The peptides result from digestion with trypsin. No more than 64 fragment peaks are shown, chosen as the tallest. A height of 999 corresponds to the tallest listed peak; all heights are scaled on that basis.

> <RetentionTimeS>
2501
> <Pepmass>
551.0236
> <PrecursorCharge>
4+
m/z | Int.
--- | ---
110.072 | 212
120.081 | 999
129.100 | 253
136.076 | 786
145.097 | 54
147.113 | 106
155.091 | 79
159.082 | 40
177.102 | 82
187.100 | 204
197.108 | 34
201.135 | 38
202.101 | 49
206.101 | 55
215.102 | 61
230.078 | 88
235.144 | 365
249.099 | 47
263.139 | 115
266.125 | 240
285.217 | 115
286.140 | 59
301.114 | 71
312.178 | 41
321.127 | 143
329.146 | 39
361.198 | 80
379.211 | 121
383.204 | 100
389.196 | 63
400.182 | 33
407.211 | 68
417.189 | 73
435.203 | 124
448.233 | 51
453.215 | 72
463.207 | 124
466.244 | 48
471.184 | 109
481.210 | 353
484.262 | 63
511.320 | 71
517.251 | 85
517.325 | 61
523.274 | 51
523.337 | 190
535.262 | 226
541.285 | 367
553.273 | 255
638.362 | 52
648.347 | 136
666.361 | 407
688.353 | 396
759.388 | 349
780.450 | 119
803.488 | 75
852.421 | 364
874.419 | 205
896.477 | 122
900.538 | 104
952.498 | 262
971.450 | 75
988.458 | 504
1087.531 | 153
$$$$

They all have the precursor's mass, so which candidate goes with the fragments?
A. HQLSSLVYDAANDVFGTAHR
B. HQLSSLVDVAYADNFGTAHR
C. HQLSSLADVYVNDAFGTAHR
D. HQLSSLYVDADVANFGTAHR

Best fit: C
Matched fragment ions of the b and y series: 10 for A, 10 for B, 14 for C and 10 for D.

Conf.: firm
Fragment assignments: 110.072 = immonium H, 120.081 = immonium F, 136.076 = immonium Y, 215.102 = int DV, 230.078 = int ND, 235.144 = int VY-28, 249.099 = b2-17, 263.139 = int VY, 266.125 = b2, 286.140 = int ADV, 301.114 = int NDA, 312.178 = y2, 329.146 = int VND, 361.198 = b3-18, 379.211 = b3, 400.182 = int VNDA, 448.233 = b4-18, 466.244 = b4, 484.262 = y4, 523.274 = y5-18, 535.262 = b5-18, 541.285 = y5, 553.273 = b5, 638.362 = a6, 648.347 = b6-18, 666.361 = b6, 688.353 = y6, 759.388 = y7, 852.421 = b8, 874.419 = y8, 988.458 = y9, 1087.531 = y10